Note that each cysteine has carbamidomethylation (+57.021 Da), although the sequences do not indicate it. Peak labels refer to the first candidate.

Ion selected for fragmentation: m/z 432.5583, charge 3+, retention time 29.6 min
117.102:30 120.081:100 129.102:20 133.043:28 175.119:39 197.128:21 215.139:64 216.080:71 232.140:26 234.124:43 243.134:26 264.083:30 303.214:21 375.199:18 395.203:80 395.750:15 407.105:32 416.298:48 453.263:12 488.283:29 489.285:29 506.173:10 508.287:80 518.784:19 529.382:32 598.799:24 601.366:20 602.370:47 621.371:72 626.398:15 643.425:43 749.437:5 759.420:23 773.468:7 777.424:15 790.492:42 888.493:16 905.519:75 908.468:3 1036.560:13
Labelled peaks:
y2 +RK 303.214
y3 +I 416.298
y4 +I 529.382
y5 +N 643.425
y6 +F 790.492
y6(2+) 395.750
y7 +D 905.519
y7(2+) 453.263
y8 +M 1036.560
y8(2+) 518.784
y9(2+) +C 598.799
b4 506.173
y1-18 129.102
y5-17 626.398
y6-17 773.468
y7-17 888.493
int(FNI) 375.199
int(CMD) 407.105
int(FNII) 488.283
immonium F 120.081
immonium C(cam) 133.043
Shortlist:
* VCMDFNIIRK (99%)
Modified residues: only the fixed ones; Formula: C56H94N16O15S2; Mass error: +0.4 ppm; Explained intensity: 46%; Bonds covered: 8 of 9; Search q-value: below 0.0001; Protein match: Isoleucine--tRNA ligase, cytoplasmic (IARS1, P41252); Taxon: Homo sapiens; Observed mass: 1294.653 Da

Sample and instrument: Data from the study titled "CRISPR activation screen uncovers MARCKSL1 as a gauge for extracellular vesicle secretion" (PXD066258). Sample source (organism): Homo sapiens. Enzyme: trypsin. The experiment used HCD for fragmentation.